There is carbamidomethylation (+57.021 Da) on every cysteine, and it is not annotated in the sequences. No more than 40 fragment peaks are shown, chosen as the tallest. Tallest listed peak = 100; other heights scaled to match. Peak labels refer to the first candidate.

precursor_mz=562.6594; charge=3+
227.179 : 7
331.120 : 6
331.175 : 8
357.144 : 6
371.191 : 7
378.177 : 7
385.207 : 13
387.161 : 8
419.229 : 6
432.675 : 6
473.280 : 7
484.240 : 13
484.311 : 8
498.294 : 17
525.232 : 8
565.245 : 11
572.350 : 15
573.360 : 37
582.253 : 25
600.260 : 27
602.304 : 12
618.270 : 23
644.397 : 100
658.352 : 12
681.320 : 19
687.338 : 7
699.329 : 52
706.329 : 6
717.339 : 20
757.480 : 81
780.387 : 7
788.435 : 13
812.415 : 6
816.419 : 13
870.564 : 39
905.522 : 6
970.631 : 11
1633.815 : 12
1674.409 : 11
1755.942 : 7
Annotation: 573.360 y5, 644.397 y6 +A, 757.480 y7 +I, 870.564 y8 +I, 618.270 b7, 717.339 b8 +V, 484.311 y4-H2O, 600.260 b7-H2O, 699.329 b8-H2O, 385.207 internal IAAE
Peptide matches:
1. VGDGTTSVVIIAAELLK 90%
Modifications: none
Formula: C75H132N18O25
Mass error: -2.8 ppm
Cleavages seen: 6 of 16
Protein match: T-complex protein 1 subunit alpha (Tcp1, P11983)
Precursor neutral mass: 1684.956 Da
Termini: one end was not made by the enzyme

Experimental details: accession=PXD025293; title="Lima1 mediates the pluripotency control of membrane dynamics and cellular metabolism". The sample was sourced from Mus musculus. Cleaved with trypsin. Instrument = timsTOF Pro. These are deconvoluted peaks, so an ion of higher charge, the precursor included, can appear at its 1+ m/z.